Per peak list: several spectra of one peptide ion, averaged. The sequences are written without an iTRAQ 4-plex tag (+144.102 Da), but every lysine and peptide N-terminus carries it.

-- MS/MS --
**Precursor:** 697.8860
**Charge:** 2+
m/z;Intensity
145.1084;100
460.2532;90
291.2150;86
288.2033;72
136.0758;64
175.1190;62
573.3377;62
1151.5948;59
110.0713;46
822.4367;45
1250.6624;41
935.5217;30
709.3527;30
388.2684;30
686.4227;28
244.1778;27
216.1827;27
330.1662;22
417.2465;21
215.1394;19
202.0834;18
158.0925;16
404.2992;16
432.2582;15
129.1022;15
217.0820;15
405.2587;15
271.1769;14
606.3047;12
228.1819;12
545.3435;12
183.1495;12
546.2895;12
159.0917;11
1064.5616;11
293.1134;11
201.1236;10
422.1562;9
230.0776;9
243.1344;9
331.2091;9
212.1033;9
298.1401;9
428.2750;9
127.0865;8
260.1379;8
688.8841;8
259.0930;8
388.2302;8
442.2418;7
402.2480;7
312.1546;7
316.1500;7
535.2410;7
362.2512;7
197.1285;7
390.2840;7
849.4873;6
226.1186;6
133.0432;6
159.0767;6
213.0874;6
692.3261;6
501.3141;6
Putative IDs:
* VSEIIYEELR (99%)
Modified residues: only the fixed ones
Calculated mass: 1393.7575 Da
Explained intensity: 68%
Cleavages seen: 9 of 9
Order not fixed by the main ion series: none
Marked peaks:
* 136.0758 = immonium Y
* 145.1084 = cleaved tag
* 158.0925 = y1-17
* 175.1190 = y1
* 215.1394 = int EI-28
* 216.1827 = a1
* 217.0820 = int SE
* 243.1344 = int EI
* 244.1778 = b1
* 259.0930 = int EE
* 271.1769 = y2-17
* 288.2033 = y2
* 293.1134 = int YE
* 312.1546 = int SEI-18
* 330.1662 = int SEI
* 331.2091 = b2
* 417.2465 = y3
* 422.1562 = int YEE
* 432.2582 = a3
* 442.2418 = b3-18
* 460.2532 = b3
* 535.2410 = int IYEE
* 545.3435 = a4
* 546.2895 = y4
* 573.3377 = b4
* 686.4227 = b5
* 688.8841 = p-18^2
* 692.3261 = y5-17
* 709.3527 = y5
* 822.4367 = y6
* 849.4873 = b6
* 935.5217 = y7
* 1064.5616 = y8
* 1151.5948 = y9

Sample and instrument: Organism(s): Plasmodium falciparum. Fragmentation method: HCD.